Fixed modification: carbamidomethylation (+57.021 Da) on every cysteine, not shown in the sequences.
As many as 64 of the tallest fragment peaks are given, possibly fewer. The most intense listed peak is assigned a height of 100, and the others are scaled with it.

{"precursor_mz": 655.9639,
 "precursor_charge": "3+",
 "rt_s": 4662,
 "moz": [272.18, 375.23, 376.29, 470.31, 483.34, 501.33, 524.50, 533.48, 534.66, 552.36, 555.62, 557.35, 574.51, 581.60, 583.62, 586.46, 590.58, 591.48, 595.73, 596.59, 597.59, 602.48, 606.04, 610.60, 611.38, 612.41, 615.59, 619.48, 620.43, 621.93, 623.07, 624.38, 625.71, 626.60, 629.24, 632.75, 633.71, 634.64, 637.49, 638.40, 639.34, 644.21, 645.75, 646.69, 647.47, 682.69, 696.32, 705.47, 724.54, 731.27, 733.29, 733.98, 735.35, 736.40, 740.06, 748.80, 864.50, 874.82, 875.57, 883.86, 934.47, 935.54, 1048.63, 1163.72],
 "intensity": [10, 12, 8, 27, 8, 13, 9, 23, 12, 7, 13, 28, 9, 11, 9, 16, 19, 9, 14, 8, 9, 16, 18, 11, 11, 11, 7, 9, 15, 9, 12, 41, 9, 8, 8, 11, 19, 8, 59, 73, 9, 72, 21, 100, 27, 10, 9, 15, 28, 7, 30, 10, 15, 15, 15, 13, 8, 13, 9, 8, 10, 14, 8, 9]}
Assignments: 272.18 is y2; 470.31 is y4; 557.35 is y5; 682.69 is y11++; 733.29 is y12++; 883.86 is y15++; 501.33 is b5; 602.48 is b6; 612.41 is b11++; 705.47 is b12++; 748.80 is b13++; 483.34 is b5-H2O; 740.06 is b13-H2O++
Rank 1: AQTTVTCM[+15.9949]E[+14.0157]NGWSPTPR
ID confidence: 35%
Runners-up: other 65%
Precursor neutral mass: 1964.870 Da

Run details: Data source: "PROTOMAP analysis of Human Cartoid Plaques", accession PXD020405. The sample was sourced from Homo sapiens. Conditions of this sample: material: carotid atherosclerotic plaque tissue; clinical group: carotid atherosclerosis; method: SDS-PAGE in-gel tryptic digest, label-free LC-MS/MS; fraction: gel band 2. Proteins were digested with trypsin. Tandem mass spectra were obtained by CID. Fragments were measured at unit resolution, so match them within 0.5 m/z.